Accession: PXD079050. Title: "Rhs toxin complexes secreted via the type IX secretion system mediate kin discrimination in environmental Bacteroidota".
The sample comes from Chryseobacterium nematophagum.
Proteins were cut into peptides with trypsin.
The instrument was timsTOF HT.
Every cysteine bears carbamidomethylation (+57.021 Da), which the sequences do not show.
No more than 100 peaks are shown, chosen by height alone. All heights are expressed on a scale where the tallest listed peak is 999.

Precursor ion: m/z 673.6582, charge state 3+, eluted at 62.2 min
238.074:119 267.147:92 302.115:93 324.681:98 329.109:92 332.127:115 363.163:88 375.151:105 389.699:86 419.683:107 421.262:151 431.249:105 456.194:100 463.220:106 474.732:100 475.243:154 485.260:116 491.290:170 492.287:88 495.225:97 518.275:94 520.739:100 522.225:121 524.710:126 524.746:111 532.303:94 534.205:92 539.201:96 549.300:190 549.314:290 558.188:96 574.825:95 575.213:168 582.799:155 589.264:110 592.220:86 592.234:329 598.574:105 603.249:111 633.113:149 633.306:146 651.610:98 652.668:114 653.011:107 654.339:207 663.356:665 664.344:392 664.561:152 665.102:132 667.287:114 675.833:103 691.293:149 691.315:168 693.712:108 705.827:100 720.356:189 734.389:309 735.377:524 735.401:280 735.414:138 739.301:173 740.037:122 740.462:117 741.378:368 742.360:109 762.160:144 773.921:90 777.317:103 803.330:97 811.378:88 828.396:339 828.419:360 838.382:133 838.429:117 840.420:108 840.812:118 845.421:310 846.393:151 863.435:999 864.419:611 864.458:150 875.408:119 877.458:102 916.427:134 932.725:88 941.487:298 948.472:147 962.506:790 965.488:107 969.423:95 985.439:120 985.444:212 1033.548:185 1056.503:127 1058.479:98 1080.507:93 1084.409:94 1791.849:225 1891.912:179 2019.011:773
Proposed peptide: NDAYQVFFAVEANGAFVR picked at isotope +1, 85%
PTMs: none | Calculated mass: 2016.9694 Da | Bond coverage: 11 of 17 | Stretches of unproven order: N1-Q5, F16-R18
Peak labels: y3 at 421.262, y4 at 492.287, y5 at 549.314, b5-NH3 at 575.213, b5 at 592.234, y6 at 663.356, y12++ at 664.344, b6 at 691.315, y7 at 734.389, b7 at 838.382, y8-H2O at 845.421, y8 at 863.435, y9 at 962.506, b8 at 985.439, y10 at 1033.548